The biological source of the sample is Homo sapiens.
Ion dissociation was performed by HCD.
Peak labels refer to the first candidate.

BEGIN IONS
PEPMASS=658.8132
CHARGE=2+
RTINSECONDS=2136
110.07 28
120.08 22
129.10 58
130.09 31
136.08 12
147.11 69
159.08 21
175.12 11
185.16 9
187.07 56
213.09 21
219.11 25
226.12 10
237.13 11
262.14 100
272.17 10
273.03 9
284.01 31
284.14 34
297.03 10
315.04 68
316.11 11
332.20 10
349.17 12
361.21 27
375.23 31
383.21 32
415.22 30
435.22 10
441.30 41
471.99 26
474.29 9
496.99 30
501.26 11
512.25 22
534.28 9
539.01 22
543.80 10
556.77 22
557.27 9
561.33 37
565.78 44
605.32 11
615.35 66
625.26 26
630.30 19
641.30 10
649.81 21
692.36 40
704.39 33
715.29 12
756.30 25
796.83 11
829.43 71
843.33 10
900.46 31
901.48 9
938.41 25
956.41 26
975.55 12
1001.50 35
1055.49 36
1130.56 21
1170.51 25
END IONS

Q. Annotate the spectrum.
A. 110.07 -> imm. H; 129.10 -> y_1-H2O; 130.09 -> y_1-NH3; 147.11 -> y_1; 159.08 -> a_2; 187.07 -> b_2; 262.14 -> y_2; 316.11 -> b_3; 361.21 -> y_3; 415.22 -> y_7++; 474.29 -> y_4; 501.26 -> y_9++; 556.77 -> y_10-H2O++; 557.27 -> y_10-NH3++; 561.33 -> y_5; 565.78 -> y_10++; 625.26 -> b_6; 630.30 -> y_11++; 649.81 -> parent-H2O++; 692.36 -> y_6; 756.30 -> b_7; 829.43 -> y_7; 843.33 -> b_8; 900.46 -> y_8; 938.41 -> b_9-H2O; 956.41 -> b_9; 1001.50 -> y_9; 1055.49 -> b_10; 1130.56 -> y_10; 1170.51 -> b_11

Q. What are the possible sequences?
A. GEETAHMSLVDK, 0.99

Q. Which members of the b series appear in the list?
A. b2, b3, b6, b7, b8, b9, b10 and b11.

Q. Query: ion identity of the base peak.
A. It is y_2 at m/z 262.14: the last 2 residues (DK), charge 1+.

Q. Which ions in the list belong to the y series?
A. y1, y2, y3, y4, y5, y6, y7, y8, y9, y10 and y11.